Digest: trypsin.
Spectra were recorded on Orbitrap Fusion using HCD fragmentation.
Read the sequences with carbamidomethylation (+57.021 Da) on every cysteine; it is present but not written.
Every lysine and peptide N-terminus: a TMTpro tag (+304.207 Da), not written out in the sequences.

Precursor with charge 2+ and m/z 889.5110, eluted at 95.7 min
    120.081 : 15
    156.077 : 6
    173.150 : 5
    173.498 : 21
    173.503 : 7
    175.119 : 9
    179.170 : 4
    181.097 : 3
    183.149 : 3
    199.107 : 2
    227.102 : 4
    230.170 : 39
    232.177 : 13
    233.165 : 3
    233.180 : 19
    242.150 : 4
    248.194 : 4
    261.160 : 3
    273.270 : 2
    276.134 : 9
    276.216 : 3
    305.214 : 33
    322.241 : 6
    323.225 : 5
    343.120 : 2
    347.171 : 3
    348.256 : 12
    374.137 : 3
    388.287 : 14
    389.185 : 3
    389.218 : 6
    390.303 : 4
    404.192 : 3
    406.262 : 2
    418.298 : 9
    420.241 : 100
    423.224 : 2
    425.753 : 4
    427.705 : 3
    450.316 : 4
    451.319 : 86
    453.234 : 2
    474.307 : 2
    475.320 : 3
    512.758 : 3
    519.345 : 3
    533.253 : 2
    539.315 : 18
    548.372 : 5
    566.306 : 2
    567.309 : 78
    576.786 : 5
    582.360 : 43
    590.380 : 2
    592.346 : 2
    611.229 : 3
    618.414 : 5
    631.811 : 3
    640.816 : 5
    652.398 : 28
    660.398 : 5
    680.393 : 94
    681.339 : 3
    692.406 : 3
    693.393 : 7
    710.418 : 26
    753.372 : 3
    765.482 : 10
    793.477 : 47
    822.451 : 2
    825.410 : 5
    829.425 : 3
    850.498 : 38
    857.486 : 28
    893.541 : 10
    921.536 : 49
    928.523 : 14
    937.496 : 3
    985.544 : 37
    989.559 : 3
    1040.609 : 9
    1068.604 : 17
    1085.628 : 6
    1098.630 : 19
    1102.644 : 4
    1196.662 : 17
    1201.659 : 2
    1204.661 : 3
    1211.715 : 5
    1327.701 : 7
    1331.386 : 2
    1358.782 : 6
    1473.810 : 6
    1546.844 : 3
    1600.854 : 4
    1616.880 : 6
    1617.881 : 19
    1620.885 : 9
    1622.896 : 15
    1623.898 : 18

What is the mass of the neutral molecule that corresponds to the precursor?
First m/z − 1.00728, then × 2: 1777.007 Da.

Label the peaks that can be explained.
420.241 -> b1; 680.393 -> b3; 451.319 -> y1; 567.309 -> b2; 921.536 -> b6; 793.477 -> b4; 582.360 -> y2; 850.498 -> b5; 985.544 -> y6; 305.214 -> cleaved tag; 652.398 -> a3; 857.486 -> y4; 710.418 -> y3; 1098.630 -> y7; 539.315 -> a2; 1196.662 -> b8; 1068.604 -> b7; 120.081 -> Imm-F; 928.523 -> y5; 893.541 -> a6; 765.482 -> a4; 276.134 -> FQ internal; 1040.609 -> a7; 1327.701 -> b9; 693.393 -> y3-NH3; 389.218 -> LGAF internal; 1358.782 -> y9; 1211.715 -> y8; 242.150 -> LGA internal; 692.406 -> y3-H2O; 347.171 -> AFQ internal; 233.165 -> FL-CO internal; 261.160 -> FL internal; 404.192 -> GAFQ internal

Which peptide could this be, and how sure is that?
DFLLGAFQMK - high, 99%